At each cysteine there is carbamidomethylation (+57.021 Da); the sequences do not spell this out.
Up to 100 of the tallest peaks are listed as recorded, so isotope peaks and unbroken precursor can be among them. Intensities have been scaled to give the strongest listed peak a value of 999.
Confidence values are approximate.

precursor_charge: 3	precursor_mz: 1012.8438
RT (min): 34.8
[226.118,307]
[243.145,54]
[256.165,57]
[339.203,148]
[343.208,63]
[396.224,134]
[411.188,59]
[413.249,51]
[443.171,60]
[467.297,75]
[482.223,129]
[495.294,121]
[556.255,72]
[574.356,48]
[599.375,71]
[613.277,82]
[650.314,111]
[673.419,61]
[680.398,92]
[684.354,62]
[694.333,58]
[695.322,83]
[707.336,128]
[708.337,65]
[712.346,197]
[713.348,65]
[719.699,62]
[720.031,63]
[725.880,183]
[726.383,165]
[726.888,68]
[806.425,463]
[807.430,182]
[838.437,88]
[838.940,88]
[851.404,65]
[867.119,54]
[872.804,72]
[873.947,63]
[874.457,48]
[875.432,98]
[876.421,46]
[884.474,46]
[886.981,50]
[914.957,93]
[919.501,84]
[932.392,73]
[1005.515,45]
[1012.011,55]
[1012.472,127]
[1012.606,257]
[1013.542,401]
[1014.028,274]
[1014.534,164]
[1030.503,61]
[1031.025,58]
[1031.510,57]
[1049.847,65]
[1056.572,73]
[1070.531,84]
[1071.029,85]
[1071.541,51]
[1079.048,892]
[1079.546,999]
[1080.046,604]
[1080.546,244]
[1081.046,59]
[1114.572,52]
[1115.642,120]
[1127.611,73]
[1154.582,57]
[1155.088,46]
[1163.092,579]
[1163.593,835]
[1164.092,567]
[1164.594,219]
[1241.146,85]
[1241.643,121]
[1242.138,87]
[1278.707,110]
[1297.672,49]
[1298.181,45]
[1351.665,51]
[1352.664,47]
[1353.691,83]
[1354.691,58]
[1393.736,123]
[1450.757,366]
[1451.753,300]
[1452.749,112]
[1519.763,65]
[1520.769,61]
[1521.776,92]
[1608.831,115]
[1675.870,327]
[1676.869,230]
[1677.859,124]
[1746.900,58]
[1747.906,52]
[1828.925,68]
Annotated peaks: int PQ (226.118), y5++ (243.145), int PQL (339.203), y3 (343.208), int PQLG (396.224), int PPSE (411.188), b4 (443.171), int PPSEA (482.223), int PQLGV (495.294), b5 (556.255), b6 (613.277), a7 (684.354), b7-H2O (694.333), b7-NH3 (695.322), b7 (712.346), b7 iso1 (713.348), y14++ (725.880), y14++ iso1 (726.383), y14++ iso2 (726.888), y8 (806.425), y8 iso1 (807.430), y16++ (838.437), y16++ iso1 (838.940), y17++ (873.947), y9 (919.501), y20++ (1030.503), y10 (1056.572), y21-NH3++ (1070.531), y21-NH3++ iso1 (1071.029), y21++ (1079.048), y21++ iso1 (1079.546), y21++ iso2 (1080.046), y21++ iso3 (1080.546), y22++ (1114.572), y11 (1127.611), y23-NH3++ (1154.582), y23-NH3++ iso1 (1155.088), y23++ (1163.092), y23++ iso1 (1163.593), y23++ iso2 (1164.092), y23++ iso3 (1164.594), y25++ (1241.146), y25++ iso1 (1241.643), y25++ iso2 (1242.138), y26++ (1297.672), y26++ iso1 (1298.181), y13 (1353.691), y13 iso1 (1354.691), y14 (1450.757), y14 iso1 (1451.753), y14 iso2 (1452.749), y16 (1675.870), y16 iso1 (1676.869), y16 iso2 (1677.859), y17 (1746.900), y17 iso1 (1747.906)
Peptide candidates:
#1 GCPQLGVPAPPSEAPQPPEAHLPHSAAPAR: almost certain, 99%
Modified residues: only the fixed ones
Formula: C133H206N40O40S
Error: +2.0 ppm
Matched intensity: 73%
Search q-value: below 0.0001
From protein: DNA-directed RNA polymerase, mitochondrial (POLRMT, O00411)
Location: 725-754
Species: Homo sapiens
Residues the ladder does not order: G1-Q4, P11-E13, P15-Q16, P18-E19, P23-S25, P28-R30

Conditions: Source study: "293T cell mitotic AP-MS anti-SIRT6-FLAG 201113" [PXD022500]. Organism(s): Homo sapiens. Conditions of this sample: strain: HEK293T; material: cells; treatment: paclitaxel (mitotic arrest); time: mitosis; medium: DMEM with 10% fetal bovine serum; extract: anti-FLAG immunoprecipitation, in-gel digest. Proteins were digested with trypsin. Spectra from Q Exactive HF, fragmentation method HCD.